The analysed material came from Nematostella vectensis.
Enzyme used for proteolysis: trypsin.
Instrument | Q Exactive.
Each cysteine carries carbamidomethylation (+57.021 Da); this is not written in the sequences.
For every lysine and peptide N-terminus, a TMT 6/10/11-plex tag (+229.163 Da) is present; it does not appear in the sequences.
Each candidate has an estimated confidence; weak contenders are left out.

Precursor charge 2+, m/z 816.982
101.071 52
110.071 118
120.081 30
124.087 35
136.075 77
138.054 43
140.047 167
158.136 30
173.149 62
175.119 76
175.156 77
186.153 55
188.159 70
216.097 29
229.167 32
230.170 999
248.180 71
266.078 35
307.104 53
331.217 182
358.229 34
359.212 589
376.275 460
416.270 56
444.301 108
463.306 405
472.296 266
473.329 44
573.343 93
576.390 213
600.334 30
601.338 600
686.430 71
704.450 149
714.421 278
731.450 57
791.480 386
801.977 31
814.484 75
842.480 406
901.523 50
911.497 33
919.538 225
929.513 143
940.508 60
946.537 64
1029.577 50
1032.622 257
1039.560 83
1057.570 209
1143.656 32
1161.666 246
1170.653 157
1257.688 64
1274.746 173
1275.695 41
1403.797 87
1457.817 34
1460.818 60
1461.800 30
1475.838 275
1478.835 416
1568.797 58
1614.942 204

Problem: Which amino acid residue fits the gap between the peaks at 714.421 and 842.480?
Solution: The difference is 128.059, which corresponds to glutamine (Q), residue mass 128.059.

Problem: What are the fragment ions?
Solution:
y1 +K: 376.275
y2 +S: 463.306
y3 +L: 576.390
y4 +Q: 704.450
y5 +S: 791.480
y6 +Q: 919.538
y7 +L: 1032.622
y8 +E: 1161.666
y9 +I: 1274.746
b1 +E: 359.212
b2 +I: 472.296
b3 +E: 601.338
b4 +L: 714.421
b5 +Q: 842.480
b6 +S: 929.513
b7 +Q: 1057.570
b8 +L: 1170.653
b9 +S: 1257.688
y6-H2O: 901.523
y8-H2O: 1143.656
b6-H2O: 911.497
b7-H2O: 1039.560
a1: 331.217
a2: 444.301
a3: 573.343
a4: 686.430
a5: 814.484
a7: 1029.577
int QS: 216.097
Q immonium: 101.071
cleaved tag: 230.170

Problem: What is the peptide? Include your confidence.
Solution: EIELQSQLSK, probability 99%

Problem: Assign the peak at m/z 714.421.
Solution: m/z 714.421, ion b4, the first 4 residues (EIEL), charge 1+.

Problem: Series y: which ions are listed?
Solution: y1, y2, y3, y4, y5, y6, y7, y8 and y9.

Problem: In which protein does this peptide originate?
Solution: Keratin, type I cytoskeletal 9 (KRT9, P35527, Homo sapiens), residues 381 to 390.

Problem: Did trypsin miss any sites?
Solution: It has none.